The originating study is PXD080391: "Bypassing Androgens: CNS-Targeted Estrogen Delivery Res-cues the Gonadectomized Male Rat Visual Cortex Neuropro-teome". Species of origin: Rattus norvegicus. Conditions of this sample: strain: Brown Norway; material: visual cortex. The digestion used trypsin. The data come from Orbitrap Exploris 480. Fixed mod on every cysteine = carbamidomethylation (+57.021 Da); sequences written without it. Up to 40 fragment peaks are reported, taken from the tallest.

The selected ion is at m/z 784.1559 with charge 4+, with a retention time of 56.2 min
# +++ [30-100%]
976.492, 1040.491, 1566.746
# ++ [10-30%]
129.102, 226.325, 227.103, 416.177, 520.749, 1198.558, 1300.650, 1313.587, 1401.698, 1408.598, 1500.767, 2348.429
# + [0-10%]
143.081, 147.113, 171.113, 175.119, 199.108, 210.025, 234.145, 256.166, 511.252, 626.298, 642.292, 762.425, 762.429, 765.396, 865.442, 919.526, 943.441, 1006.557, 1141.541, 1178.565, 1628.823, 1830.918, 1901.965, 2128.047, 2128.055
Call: SKPELPPGLSPEATTQVTPSRPDSGEAGLSK, probability 90%
Mods: none | Mass error: +0.2 ppm | Matched intensity: 29% | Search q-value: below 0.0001 | Protein's organism: Rattus norvegicus | Order not shown by the fragments: S1-L9, P11-E12, P19-L29
Peak labels: 129.102 is y1-H2O, 147.113 is y1, 199.108 is b2-NH3, 234.145 is y2, 865.442 is y17++, 919.526 is b9, 943.441 is y10-NH3, 1006.557 is b10, 1300.650 is y13, 1401.698 is y14, 1500.767 is y15, 1628.823 is y16, 1830.918 is y18, 1901.965 is y19, 2128.055 is y21
Further peaks fit a co-eluting peptide: AALDGTPGM(ox)IGYGMAK, charge 2, m/z 784.88; its peaks: 143.081 is b2, 256.166 is b3, 626.298 is y6, 1040.491 is y10, 1141.541 is y11, 1198.558 is y12, 1313.587 is y13